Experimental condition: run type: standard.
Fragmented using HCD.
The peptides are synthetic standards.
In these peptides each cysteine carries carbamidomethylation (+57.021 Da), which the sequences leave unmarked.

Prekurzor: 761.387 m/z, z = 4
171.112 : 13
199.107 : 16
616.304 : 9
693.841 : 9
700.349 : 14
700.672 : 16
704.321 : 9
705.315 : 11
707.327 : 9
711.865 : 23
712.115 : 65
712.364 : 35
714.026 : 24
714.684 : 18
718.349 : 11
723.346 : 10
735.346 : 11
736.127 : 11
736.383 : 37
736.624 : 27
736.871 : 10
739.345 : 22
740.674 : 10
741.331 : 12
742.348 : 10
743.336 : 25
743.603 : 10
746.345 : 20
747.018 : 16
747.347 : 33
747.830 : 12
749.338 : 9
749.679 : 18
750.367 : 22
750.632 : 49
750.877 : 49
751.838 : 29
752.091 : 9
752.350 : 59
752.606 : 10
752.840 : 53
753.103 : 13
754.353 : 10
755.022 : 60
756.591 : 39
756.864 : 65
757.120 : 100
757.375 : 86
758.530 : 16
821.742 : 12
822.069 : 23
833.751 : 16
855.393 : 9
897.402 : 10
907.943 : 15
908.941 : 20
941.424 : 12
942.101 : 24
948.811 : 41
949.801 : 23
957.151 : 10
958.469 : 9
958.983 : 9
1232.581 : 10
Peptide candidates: {"TPPGVKPPESHVCGEVGVGYPSTERHIR": "60%"}
What each peak is: 908.941 -> y16++ | 958.469 -> y17++ +V | 714.026 -> y19+++ +SH | 821.742 -> y22+++ +PPE | 948.811 -> y26+++ | 711.865 -> y26++++ | 736.127 -> y27++++ +P | 199.107 -> b2 +TP | 693.841 -> b13++ | 171.112 -> a2 | 757.120 -> prec-NH3++++ | 712.115 -> y26++++ isotope | 712.364 -> y26++++ 2nd isotope | 736.383 -> y27++++ isotope | 757.375 -> prec-NH3++++ isotope